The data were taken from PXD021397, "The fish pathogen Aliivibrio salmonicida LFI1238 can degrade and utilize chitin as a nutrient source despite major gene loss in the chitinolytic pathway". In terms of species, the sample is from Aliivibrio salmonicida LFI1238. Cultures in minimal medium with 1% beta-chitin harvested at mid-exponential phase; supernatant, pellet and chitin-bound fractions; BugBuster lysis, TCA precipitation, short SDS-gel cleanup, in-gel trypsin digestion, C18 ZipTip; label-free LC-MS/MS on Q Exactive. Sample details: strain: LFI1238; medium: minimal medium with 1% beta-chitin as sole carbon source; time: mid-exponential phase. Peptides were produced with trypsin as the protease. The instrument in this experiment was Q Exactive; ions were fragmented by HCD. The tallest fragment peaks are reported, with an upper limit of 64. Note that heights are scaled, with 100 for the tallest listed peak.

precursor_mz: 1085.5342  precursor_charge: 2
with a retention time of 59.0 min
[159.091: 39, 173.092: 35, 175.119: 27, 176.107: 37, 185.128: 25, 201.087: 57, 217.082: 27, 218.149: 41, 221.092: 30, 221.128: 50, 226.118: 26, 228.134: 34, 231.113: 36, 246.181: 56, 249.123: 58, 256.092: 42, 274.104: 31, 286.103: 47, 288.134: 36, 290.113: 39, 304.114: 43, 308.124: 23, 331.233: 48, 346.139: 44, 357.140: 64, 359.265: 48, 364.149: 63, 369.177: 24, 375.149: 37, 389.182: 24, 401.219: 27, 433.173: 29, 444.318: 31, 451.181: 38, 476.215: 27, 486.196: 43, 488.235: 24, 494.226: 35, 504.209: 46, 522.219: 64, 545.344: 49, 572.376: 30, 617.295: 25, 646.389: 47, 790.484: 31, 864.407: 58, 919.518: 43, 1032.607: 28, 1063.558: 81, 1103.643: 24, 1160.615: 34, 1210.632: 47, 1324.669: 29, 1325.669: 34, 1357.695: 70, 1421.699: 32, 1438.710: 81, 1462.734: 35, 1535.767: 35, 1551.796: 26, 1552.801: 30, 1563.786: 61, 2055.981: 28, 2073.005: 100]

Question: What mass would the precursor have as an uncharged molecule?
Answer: First m/z − 1.00728, then × 2: 2169.054 Da.

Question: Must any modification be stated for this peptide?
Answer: No, none to report.

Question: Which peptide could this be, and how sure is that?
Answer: AEYGSVTDDEALEAFQILAK - 95%

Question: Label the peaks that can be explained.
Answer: b3+ 364.149, y14+ 1563.786, b2+ 201.087, y3+ 331.233, b3-H2O+ 346.139, y8+ 919.518, y2+ 218.149, internal YGS-H2O 290.113, a2+ 173.092, y13+ 1462.734, y4+ 444.318, y7+ 790.484, y5+ 572.376, y9+ 1032.607, internal EAFQ 476.215, y10+ 1103.643, internal YGS 308.124

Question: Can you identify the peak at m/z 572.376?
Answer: The annotation at m/z 572.376 is y5+, which stands for the last 5 residues (QILAK), charge 1+.